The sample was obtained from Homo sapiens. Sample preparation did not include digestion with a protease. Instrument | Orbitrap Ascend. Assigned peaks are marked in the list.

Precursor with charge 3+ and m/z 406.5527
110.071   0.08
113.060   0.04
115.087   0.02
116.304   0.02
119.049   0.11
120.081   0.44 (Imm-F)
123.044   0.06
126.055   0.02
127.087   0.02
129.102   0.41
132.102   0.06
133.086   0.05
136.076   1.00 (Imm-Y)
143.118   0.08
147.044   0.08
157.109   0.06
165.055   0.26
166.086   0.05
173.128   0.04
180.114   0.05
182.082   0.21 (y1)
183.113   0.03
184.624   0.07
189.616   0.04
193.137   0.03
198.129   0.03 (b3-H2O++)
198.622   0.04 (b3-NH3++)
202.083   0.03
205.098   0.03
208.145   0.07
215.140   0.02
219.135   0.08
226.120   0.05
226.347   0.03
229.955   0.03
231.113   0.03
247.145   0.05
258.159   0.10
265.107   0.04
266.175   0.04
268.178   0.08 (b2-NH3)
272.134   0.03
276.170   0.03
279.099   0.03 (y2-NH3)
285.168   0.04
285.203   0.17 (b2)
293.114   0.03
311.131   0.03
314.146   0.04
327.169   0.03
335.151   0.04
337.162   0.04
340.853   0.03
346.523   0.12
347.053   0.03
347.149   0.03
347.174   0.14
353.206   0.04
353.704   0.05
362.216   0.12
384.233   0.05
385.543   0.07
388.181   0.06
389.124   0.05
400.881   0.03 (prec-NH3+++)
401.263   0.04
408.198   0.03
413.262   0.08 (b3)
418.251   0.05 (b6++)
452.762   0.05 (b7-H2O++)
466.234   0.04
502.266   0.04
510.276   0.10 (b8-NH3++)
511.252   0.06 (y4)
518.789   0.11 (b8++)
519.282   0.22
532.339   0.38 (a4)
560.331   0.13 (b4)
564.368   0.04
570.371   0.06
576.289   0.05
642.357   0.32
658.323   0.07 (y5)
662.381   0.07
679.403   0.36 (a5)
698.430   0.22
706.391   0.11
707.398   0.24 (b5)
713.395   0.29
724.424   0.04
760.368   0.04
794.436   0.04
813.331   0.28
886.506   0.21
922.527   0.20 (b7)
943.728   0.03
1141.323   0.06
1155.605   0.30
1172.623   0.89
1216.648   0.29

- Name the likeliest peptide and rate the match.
  RKQFFKSNY
Estimated confidence: 0.99

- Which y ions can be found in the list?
  y1, y4 and y5.

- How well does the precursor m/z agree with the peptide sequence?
  Error +0.8 ppm vs. calculated m/z 406.5524.

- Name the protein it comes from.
  Peroxisome proliferator-activated receptor gamma coactivator 1-alpha (PPARGC1A, Q9UBK2), residues 753 to 761.

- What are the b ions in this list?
  b2, b3, b4, b5, b6, b7 and b8.